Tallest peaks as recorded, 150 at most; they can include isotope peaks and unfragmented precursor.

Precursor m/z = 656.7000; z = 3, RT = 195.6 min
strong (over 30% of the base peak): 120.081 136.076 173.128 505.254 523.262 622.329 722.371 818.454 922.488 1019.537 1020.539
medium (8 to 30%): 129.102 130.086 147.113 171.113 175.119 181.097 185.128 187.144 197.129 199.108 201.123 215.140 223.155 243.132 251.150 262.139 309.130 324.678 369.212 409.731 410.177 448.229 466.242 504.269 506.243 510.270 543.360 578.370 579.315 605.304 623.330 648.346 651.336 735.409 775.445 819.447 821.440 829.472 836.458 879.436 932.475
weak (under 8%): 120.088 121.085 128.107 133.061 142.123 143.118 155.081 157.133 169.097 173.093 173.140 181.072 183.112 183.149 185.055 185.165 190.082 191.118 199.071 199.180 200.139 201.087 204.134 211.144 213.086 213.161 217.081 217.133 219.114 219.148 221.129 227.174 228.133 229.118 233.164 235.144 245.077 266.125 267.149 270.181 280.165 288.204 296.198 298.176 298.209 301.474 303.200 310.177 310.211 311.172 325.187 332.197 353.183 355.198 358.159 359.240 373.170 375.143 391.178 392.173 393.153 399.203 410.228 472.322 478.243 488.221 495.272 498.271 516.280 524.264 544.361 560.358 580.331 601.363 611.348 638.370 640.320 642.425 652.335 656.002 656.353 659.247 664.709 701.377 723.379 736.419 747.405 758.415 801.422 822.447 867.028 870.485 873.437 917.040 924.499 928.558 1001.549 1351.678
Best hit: (carb)-HQTLVLTLPTVAFLEDK - probable
PTMs: carbamylation on the N-terminus; Theoretical neutral mass: 1967.0728 Da; Explained intensity: 62%; Protein: Large ribosomal subunit protein uL4m (MRPL4, Q9BYD3); Location: 256-272; Taxon: Homo sapiens
Annotated peaks: 1019.54 y9, 622.33 b5, 818.45 b7-H2O, 120.08 immonium F, 523.26 b4, 173.13 internal TV-CO, 722.37 y6, 505.25 b4-H2O, 922.49 y8, 1020.54 y9 13C, 201.12 internal TV, 510.27 y9 2+, 129.10 y1-H2O, 735.41 b6, 651.34 y5, 821.44 y7, 171.11 internal VA, 623.33 b5 13C, 197.13 internal TL-H2O, 147.11 y1, 504.27 y4, 262.14 y2, 410.18 b3, 836.46 b7, 215.14 internal TL, 199.11 internal PT, 130.09 y1-NH3, 605.30 b5-NH3, 181.10 internal PT-H2O, 187.14 internal TL-CO, 369.21 internal PTVA, 409.73 b7-H2O 2+, 309.13 b2, 243.13 internal LE, 373.17 y3-H2O, 652.34 y5 13C, 524.26 b4 13C, 280.17 internal PTV-H2O, 185.17 internal LV-CO, 191.12 internal AF-CO, 822.45 y7 13C, 736.42 b6 13C, 211.14 internal LP, 516.28 internal PTVAF, 723.38 y6 13C, 298.18 internal PTV, 332.20 internal AFL, 391.18 y3, 183.11 internal TV-H2O, 393.15 b3-NH3, 213.16 internal LV, 143.12 internal VA-CO, 358.16 internal LED, 219.11 internal AF, 217.08 internal ED-CO, 121.09 immonium F 13C, 181.07 b1, 245.08 internal ED, 183.15 internal LP-CO

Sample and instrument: Origin (species): Homo sapiens. Recorded for this sample: run type: fraction series; strain: HEK293; material: cells; dose: 250 µg peptide; fraction: 03. Cleavage enzyme: trypsin. Fragmentation method: HCD.